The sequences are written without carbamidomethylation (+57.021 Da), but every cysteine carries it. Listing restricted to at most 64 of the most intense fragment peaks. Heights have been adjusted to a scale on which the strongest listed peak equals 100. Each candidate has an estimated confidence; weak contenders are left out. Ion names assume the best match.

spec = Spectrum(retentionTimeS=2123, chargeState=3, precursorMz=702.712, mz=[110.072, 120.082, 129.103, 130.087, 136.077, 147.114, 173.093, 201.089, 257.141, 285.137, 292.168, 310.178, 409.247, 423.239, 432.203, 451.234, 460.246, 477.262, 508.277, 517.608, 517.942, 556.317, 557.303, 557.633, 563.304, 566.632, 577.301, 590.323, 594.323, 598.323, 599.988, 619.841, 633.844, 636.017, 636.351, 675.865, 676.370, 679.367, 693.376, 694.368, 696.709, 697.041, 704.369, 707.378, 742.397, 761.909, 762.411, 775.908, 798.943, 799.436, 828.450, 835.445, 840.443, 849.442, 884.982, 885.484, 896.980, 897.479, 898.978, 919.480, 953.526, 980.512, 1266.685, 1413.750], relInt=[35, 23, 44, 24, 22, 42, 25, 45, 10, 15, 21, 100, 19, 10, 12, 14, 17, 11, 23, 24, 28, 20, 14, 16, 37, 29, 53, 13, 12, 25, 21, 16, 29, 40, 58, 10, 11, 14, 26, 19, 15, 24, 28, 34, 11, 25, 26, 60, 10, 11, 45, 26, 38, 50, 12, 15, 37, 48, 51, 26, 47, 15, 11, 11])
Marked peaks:
- y_1 +K, 147.11
- y_2 +Y, 310.18
- y_3 +V, 409.25
- y_4 +F, 556.32
- y_5 +H, 693.38
- y_6 +F, 840.44
- y_7 +I, 953.53
- y_9²⁺ +PH, 594.32
- y_13²⁺, 828.45
- y_14²⁺ +H, 896.98
- y_14³⁺, 598.32
- y_15³⁺ +L, 636.02
- b_2 +AE, 201.09
- b_4 +LH, 451.23
- b_6 +SR, 694.37
- b_8 +PQ, 919.48
- b_8²⁺, 460.25
- b_10²⁺ +PH, 577.30
- b_11 +I, 1266.69
- b_11²⁺, 633.84
- b_12 +F, 1413.75
- b_12²⁺, 707.38
- b_13²⁺ +H, 775.91
- b_14²⁺ +F, 849.44
- b_15²⁺ +V, 898.98
- b_16²⁺ +Y, 980.51
- y_1-H2O, 129.10
- y_1-NH3, 130.09
- y_2-H2O, 292.17
- a_2, 173.09
- a_4, 423.24
- precursor-H2O³⁺, 696.71
- precursor-NH3³⁺, 697.04
- internal FH-CO, 257.14
- internal FH, 285.14
- internal FHF, 432.20
- imm(H), 110.07
- imm(F), 120.08
- imm(Y), 136.08
- y_15³⁺ 13C, 636.35
- y_14²⁺ 13C, 897.48
Proposed sequence: AELHSRPQPHIFHFVYK, probability 99%
Theoretical neutral mass: 2105.0959 Da
Intensity explained: 75%
Cleavages seen: 12 of 16
Protein: Ras and Rab interactor 2 (RIN2, Q8WYP3)
Protein positions: 858-874
Species: Homo sapiens
Neutral mass: 2105.114 Da
Residues the ladder does not order: A1-E2, S5-R6, P7-Q8, P9-H10

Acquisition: The sample originates from Homo sapiens. The digestion used trypsin. MS/MS fragmentation: HCD.